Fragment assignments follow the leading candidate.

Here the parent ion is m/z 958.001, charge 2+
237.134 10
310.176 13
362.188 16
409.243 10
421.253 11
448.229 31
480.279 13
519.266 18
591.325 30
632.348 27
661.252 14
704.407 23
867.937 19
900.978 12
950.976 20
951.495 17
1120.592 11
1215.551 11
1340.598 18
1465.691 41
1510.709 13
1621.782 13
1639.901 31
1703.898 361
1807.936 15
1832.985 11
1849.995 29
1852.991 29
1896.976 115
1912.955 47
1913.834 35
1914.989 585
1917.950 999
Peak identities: 448.229 is b4, 519.266 is b5, 632.348 is b6, 900.978 is y16^2+, 1120.592 is y10, 1639.901 is y15-CH4SO, 1703.898 is y15, 1914.989 is precursor
Candidate: NPHVALYALEVM(+15.99)ESVVK
Est. probability: 0.90
Modified residues: oxidation on M12; Chemical formula: C86H139N21O26S; Explained intensity: 41%; Bonds covered: 6 of 16; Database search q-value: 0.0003; Taxon: Mus musculus

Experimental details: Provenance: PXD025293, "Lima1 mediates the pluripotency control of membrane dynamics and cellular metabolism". Source organism: Mus musculus. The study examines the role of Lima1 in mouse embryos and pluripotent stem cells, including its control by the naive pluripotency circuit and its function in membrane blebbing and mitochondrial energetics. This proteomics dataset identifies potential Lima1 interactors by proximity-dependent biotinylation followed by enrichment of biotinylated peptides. The sample: treatment: proximity-dependent biotinylation of Lima1 interactors; extract: anti-biotin antibody enrichment of biotinylated peptides. Proteins were proteolysed with trypsin. Data were collected on timsTOF Pro. Fragment m/z values are singly charged equivalents where a charge could be assigned, and as recorded otherwise.